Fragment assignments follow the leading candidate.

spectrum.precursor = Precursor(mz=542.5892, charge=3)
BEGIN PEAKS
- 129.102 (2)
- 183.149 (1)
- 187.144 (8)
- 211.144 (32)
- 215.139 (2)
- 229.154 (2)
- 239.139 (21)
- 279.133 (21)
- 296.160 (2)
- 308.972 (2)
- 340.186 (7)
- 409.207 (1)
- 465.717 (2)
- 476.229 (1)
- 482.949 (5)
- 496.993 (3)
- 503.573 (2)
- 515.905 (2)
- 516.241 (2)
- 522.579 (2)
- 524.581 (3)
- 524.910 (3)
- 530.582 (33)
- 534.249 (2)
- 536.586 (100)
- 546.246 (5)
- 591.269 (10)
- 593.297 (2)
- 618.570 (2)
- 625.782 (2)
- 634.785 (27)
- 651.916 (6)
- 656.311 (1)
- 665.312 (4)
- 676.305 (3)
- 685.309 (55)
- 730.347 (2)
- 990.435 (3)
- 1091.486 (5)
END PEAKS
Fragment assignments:
- 279.133: y2 +PY
- 593.297: y5 +EGK
- 730.347: y6 +H
- 465.717: y8++ +AE
- 534.249: y9++ +H
- 591.269: y11++ +GG
- 634.785: y12++ +S
- 685.309: y13++ +T
- 625.782: y12-H2O++
- 676.305: y13-H2O++
- 239.139: b2-H2O
- 340.186: b3-H2O
- 665.312: b13-H2O++
- 229.154: a2
- 536.586: p-H2O+++
- 187.144: internal-LT-CO
- 215.139: internal-LT
Call: (+42.01)-TLTSGGHAEHEGKPY (firm)
Chemical formula: C70H104N20O25
Calculated mass: 1624.7481 Da
Intensity explained: 69%
Bond coverage: 8 of 14
Source protein: Cysteine-rich protein 1 (CRIP1, P50238)
Residues: 37-51
Neutral mass: 1624.746 Da

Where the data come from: The biological source of the sample is Homo sapiens. Which fragmentation method? HCD.